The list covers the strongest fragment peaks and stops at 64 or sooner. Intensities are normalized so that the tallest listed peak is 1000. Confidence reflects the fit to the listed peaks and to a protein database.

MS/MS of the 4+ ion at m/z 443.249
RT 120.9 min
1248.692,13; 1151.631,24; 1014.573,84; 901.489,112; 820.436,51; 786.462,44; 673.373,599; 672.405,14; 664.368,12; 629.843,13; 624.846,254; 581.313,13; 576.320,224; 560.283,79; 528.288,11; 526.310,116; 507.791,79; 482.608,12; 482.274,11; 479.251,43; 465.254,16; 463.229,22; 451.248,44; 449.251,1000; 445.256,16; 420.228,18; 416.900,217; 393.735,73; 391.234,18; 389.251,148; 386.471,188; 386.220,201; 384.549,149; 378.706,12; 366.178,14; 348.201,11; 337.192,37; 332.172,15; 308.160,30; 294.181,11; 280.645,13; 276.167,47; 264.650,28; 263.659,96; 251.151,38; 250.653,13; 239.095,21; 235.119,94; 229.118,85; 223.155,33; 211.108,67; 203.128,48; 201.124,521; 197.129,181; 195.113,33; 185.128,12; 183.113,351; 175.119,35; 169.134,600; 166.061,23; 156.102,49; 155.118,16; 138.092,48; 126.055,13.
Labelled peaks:
449.251,y11+++
169.134,int VP-CO
673.373,y5+
201.124,a2+
624.846,y10++
576.320,y9++
416.900,y10+++
386.220,y13++++
386.471,y13++++ isotope
197.129,int VP
384.549,y9+++
389.251,y3+
526.310,y4+
901.489,y7+
263.659,y4++
235.119,int PH
229.118,b2+
1014.573,y8+
560.283,int PPHID
507.791,y8++
393.735,y6++
211.108,b2-H2O+
276.167,y2+
786.462,y6+
451.248,y7++
251.151,int HI
337.192,y5++
175.119,y1+
223.155,int HI-CO
195.113,int PP
308.160,b3-H2O+
1151.631,y9+
463.229,int PHID
391.234,int PVPP
445.256,int PPHI
332.172,int PPH
366.178,int HID
1248.692,y10+
482.608,y12+++ isotope
664.368,y11-H2O++
378.706,b7++
482.274,y12+++
294.181,int PVP
348.201,int PHI
Peptide matches:
1. EVPVPPHIDIFHLTR 99%
Calculated monoisotopic mass: 1768.9624 Da
Explained intensity: 87%
Backbone bonds with an ion: 13 of 14
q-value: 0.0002
Measured neutral mass: 1768.967 Da

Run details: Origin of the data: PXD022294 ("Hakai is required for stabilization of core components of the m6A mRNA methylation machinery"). The sample was sourced from Drosophila melanogaster. Experimental condition: strain: S2R+; material: cells; silac mix: Hakai knockdown (heavy) vs lacZ control knockdown (light), forward. Peptides were generated by digestion with trypsin. Mass spectrometer Q Exactive Plus, fragmentation HCD.